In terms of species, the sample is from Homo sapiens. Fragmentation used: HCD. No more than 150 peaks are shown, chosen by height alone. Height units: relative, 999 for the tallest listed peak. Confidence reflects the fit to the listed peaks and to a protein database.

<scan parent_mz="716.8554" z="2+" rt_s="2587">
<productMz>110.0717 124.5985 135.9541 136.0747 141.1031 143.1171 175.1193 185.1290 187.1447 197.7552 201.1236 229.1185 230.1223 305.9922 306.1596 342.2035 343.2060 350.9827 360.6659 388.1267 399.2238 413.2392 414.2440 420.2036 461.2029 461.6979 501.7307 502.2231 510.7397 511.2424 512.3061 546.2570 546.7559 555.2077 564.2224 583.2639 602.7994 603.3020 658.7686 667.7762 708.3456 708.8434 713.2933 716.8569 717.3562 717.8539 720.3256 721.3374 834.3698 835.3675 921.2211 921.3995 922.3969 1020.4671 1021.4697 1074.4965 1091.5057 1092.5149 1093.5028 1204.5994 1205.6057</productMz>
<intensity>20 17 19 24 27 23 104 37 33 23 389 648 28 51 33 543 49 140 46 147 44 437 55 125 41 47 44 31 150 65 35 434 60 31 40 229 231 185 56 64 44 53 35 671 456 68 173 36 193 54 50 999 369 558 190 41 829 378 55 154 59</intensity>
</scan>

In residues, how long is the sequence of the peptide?
The peptide is 13 residues long.

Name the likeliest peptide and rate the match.
DLIAVSNHYGGMR
Certainty: 99%

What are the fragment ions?
imm. H 110.0717, imm. Y 136.0747, y1 175.1193, internal IA 185.1290, a2 201.1236, b2 229.1185, b2 13C 230.1223, y2 306.1596, b3 342.2035, b3 13C 343.2060, y6^2 360.6659, b4 413.2392, b4 13C 414.2440, y4 420.2036, y8^2 461.2029, y9-H2O^2 501.7307, y9-NH3^2 502.2231, y9^2 510.7397, y9^2 13C 511.2424, b5 512.3061, y10^2 546.2570, y10^2 13C 546.7559, y5 583.2639, y11^2 602.7994, y11^2 13C 603.3020, precursor-NH3^2 708.3456, precursor-NH3^2 13C 708.8434, precursor^2 716.8569, precursor^2 13C 717.3562, precursor^2 13C2 717.8539, y6 720.3256, y7 834.3698, y7 13C 835.3675, y8 921.3995, y8 13C 922.3969, y9 1020.4671, y9 13C 1021.4697, y10 1091.5057, y10 13C 1092.5149, y11 1204.5994, y11 13C 1205.6057